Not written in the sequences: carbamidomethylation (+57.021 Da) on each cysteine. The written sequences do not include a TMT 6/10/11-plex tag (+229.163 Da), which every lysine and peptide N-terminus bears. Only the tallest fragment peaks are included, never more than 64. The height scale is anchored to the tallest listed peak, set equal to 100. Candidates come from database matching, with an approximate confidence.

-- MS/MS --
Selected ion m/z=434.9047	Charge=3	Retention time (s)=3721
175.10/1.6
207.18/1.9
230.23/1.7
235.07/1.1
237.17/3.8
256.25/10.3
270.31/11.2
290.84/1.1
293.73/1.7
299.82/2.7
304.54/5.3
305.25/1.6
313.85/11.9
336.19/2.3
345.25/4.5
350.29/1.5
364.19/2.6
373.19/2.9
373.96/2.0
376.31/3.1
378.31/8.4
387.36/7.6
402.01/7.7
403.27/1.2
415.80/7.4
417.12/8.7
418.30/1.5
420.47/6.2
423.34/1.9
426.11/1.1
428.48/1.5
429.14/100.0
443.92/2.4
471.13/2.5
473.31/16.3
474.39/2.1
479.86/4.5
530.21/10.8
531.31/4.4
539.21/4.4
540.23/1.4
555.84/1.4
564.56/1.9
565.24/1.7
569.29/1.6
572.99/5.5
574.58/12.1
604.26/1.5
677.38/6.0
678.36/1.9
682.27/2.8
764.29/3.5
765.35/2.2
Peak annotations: 417.12 -> y3; 530.21 -> y4; 677.38 -> y5; 764.29 -> y6; 479.86 -> y8++; 345.25 -> b1; 402.01 -> b2; 539.21 -> b3; 270.31 -> b3++; 313.85 -> b4++; 387.36 -> b5++; 443.92 -> b6++; 378.31 -> b5-H2O++; 429.14 -> prec-H2O+++; 418.30 -> y3 13C; 531.31 -> y4 13C; 540.23 -> b3 13C; 678.36 -> y5 13C; 765.35 -> y6 13C
Proposed peptide: DGHSFLIER
Probability: 99%
Formula: C55[13C]4H92N15[15N]O17; Theoretical neutral mass: 1301.6931 Da; Error: -0.6 ppm; Matched intensity: 64%; Backbone bonds with an ion: 6 of 8; Precursor neutral mass: 1301.692 Da; Order not fixed by the main ion series: I7-R9

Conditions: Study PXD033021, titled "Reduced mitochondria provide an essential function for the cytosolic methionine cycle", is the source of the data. Derived from Paratrimastix pyriformis. Conditions of this sample: material: cells; tmt channels: differential centrifugation subcellular fractions (LOPIT). The enzyme used for digestion was trypsin. The instrument in this experiment was Orbitrap Fusion; ions were fragmented by CID. Fragment masses are of low resolution, good to about 0.5 m/z.